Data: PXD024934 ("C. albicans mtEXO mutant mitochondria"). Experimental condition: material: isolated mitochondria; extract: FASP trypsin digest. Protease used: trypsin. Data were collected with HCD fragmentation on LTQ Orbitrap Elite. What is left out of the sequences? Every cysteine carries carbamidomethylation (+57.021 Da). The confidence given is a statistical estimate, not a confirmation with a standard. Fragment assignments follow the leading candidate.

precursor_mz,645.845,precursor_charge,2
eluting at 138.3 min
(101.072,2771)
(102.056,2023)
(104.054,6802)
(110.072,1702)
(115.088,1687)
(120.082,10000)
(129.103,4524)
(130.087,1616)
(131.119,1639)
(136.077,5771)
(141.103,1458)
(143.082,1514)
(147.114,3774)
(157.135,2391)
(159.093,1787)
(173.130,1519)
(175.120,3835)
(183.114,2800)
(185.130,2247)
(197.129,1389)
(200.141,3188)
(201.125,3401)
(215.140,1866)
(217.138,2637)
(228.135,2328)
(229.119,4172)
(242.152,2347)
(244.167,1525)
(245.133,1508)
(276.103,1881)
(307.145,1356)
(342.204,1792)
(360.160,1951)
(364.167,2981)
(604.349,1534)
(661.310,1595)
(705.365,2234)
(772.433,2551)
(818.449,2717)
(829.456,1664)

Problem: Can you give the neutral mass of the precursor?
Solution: 1289.675 Da = 2 × (m/z − 1.00728).

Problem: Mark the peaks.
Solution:
imm M 104.054
y_1-H2O 129.103
y_1-NH3 130.087
y_1 147.114
a_2 201.125
b_2 229.119
y_2 307.145
internal IID 342.204
b_3 360.160
y_3 364.167
y_6 705.365
y_7 818.449

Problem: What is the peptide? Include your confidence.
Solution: LDMIIDLIGCK
How sure: secure